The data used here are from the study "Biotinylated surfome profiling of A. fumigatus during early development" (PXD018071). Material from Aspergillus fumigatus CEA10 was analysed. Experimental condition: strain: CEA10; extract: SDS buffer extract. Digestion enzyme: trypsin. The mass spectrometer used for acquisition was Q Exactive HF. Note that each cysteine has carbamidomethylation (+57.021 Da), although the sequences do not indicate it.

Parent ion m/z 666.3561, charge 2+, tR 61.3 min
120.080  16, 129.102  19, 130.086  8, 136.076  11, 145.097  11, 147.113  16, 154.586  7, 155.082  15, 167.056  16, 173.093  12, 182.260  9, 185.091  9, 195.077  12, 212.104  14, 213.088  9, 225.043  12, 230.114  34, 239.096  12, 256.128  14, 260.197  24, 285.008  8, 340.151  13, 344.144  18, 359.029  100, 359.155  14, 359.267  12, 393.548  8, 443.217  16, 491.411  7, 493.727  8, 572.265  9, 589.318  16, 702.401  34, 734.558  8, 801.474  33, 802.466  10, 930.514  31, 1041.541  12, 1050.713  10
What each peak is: 129.102 (y1-18), 130.086 (y1-17), 145.097 (a2), 147.113 (y1), 155.082 (b2-18), 173.093 (b2), 256.128 (b3-18), 260.197 (y2), 344.144 (int LDD), 359.155 (int TQE), 359.267 (y3), 443.217 (int VLDD), 589.318 (y5), 702.401 (y6), 801.474 (y7), 930.514 (y8), 1041.541 (y9-17)
Putative peptide: ATTQEVLDDVLK [0.99]
PTMs: none
Theoretical neutral mass: 1330.6980 Da
Share of listed intensity explained: 47%
Bond coverage: 8 of 11
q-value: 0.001
Source protein: homoisocitrate dehydrogenase (LYS12, A0A229WFR6)
Neutral mass: 1330.698 Da
Residues whose order the peaks leave open: A1-T2, T3-Q4